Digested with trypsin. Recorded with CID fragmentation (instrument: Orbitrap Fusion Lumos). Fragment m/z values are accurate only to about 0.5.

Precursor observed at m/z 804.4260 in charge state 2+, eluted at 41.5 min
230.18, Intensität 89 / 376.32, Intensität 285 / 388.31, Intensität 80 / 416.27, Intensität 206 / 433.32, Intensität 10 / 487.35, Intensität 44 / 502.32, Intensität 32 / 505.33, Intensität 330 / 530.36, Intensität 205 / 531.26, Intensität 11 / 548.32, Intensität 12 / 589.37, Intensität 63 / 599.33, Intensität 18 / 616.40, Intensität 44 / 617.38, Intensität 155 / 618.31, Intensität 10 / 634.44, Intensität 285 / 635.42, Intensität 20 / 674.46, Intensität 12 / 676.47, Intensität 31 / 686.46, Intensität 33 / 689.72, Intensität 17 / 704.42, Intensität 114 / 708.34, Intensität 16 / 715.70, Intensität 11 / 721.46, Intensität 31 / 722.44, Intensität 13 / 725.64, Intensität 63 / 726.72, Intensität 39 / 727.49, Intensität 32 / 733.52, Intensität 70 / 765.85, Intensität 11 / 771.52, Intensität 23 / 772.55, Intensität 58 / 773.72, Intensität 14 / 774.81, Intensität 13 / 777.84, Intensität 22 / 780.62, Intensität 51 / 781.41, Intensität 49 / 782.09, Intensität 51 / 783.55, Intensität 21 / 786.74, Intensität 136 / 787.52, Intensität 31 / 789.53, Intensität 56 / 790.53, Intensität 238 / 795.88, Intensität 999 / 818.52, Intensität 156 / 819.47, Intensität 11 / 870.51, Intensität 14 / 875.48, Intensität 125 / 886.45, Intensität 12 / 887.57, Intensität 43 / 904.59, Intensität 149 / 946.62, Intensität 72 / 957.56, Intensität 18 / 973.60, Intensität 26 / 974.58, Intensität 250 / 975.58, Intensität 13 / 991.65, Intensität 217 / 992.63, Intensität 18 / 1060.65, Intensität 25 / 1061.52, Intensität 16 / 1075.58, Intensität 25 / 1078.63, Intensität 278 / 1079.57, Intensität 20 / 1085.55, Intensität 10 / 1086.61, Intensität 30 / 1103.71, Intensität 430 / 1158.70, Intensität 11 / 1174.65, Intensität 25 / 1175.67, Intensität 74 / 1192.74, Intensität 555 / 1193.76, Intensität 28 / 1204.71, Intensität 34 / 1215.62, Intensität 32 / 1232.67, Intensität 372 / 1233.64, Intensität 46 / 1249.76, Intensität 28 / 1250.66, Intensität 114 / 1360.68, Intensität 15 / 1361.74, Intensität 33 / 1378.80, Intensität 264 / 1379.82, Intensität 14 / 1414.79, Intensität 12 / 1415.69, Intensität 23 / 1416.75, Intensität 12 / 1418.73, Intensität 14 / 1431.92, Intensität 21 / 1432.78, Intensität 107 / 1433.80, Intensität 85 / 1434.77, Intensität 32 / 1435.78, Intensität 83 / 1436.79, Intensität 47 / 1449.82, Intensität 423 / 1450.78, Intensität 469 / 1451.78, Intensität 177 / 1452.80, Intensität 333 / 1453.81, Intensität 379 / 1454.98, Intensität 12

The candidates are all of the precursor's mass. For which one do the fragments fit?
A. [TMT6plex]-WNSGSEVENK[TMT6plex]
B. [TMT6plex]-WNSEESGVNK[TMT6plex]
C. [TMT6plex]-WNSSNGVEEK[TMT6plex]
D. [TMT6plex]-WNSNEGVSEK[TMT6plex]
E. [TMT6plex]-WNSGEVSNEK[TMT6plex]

Answer: C

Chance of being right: 0.99
Identified fragments: y1 = 376.32; y2 = 505.33; y3 = 634.44; y4 = 733.52; y5 = 790.53; y6 = 904.59; y7 = 991.65; y8 = 1078.63; y9 = 1192.74; b1 = 416.27; b2 = 530.36; b3 = 617.38; b4 = 704.42; b5 = 818.52; b6 = 875.48; b7 = 974.58; b8 = 1103.71; b9 = 1232.67; y3-H2O = 616.40; y5-H2O = 772.55; y6-NH3 = 887.57; y7-H2O = 973.60; y8-H2O = 1060.65; y9-H2O = 1174.65; y9-NH3 = 1175.67; b4-H2O = 686.46; b8-NH3 = 1086.61; b9-NH3 = 1215.62; a1 = 388.31; a2 = 502.32; a3 = 589.37; a4 = 676.47; a7 = 946.62; a8 = 1075.58; a9 = 1204.71; parent-H2O 2+ = 795.88; b2 13C = 531.26; b3 13C = 618.31; y3 13C = 635.42; y5-H2O 13C = 773.72; b5 13C = 819.47; b7 13C = 975.58; y7 13C = 992.63; y8 13C = 1079.57; y9 13C = 1193.76; b9 13C = 1233.64